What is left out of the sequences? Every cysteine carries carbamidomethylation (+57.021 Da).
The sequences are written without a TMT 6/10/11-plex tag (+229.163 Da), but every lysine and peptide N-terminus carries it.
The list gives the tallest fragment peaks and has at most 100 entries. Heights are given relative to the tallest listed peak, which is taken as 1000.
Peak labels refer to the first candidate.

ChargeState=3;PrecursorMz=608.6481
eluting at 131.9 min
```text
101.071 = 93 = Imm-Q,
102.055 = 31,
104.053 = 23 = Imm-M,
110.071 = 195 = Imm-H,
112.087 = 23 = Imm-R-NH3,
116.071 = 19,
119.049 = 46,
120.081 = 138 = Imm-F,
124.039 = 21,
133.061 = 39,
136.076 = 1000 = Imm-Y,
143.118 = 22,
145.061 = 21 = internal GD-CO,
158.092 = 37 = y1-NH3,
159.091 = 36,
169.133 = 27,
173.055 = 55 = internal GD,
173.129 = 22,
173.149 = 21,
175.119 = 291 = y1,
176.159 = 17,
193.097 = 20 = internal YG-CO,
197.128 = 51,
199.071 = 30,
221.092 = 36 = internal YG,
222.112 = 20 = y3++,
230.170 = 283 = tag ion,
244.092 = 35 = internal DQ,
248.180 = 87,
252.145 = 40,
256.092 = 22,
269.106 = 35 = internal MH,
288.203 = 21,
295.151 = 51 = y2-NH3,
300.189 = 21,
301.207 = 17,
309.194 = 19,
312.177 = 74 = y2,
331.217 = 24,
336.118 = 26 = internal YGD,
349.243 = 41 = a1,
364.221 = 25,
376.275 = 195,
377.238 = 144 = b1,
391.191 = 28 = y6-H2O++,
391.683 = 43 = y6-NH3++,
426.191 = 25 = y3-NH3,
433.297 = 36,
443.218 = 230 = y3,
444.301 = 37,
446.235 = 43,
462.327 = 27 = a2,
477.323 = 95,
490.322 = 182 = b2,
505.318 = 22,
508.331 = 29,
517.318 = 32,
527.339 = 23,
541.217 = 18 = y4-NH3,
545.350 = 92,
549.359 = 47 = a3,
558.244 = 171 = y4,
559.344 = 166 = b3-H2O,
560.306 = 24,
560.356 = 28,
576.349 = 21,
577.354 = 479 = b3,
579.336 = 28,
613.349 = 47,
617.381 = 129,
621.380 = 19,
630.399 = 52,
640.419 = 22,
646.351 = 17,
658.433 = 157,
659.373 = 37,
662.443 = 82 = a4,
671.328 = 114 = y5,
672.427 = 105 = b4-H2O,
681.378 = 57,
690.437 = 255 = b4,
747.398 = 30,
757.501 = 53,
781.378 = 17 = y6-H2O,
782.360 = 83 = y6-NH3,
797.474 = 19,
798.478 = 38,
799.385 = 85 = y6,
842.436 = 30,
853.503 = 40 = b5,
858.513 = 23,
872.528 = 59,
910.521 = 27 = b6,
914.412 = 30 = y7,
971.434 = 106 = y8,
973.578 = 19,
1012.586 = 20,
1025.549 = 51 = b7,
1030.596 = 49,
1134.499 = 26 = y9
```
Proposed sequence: FLSLYGDQLDMHR (99%)
Formula: C79[13C]4H127N20[15N]O23S | Calculated monoisotopic mass: 1822.9239 Da | Precursor mass error: -0.8 ppm | Cleavages seen: 12 of 12 | Taxon: Mus musculus

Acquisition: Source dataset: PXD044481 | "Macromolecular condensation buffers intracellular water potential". Sample organism: Mus musculus. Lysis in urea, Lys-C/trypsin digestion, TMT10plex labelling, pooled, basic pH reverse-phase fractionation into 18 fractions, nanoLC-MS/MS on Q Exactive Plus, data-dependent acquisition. The sample: material: primary lung fibroblasts; tmt channels: control, hypoosmotic, hyperosmotic, low temperature, high temperature (duplicates) mixed in one run. Protease used: trypsin. Fragmentation technique: HCD.